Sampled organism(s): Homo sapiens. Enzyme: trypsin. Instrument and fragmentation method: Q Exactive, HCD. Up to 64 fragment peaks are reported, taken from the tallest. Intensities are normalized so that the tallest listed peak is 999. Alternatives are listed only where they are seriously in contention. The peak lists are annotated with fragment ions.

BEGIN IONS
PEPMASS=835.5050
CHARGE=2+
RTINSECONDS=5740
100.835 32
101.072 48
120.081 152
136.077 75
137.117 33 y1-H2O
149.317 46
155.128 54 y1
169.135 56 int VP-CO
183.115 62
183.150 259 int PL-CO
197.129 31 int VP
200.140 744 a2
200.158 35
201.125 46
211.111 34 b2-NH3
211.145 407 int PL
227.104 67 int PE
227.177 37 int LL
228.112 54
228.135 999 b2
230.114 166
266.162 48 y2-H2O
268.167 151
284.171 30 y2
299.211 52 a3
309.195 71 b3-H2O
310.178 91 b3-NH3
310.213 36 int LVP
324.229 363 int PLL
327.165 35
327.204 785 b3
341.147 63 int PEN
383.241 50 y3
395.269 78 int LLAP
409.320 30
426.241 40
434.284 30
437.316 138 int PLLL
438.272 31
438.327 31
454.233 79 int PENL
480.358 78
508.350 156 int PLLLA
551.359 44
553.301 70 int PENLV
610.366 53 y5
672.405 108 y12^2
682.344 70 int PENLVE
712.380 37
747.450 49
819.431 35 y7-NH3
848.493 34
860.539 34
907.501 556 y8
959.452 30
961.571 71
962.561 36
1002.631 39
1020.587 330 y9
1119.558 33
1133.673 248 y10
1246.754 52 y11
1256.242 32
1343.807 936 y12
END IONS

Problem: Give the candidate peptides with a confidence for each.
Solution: NLVPLLLAPENLVEK[Label:13C(6)15N(2)]
Confidence: very strong

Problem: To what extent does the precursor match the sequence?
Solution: Compared with the calculated m/z (835.5026), the error amounts to +2.9 ppm.

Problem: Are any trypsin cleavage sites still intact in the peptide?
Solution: Missed sites: 0.

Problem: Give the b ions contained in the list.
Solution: b2 and b3.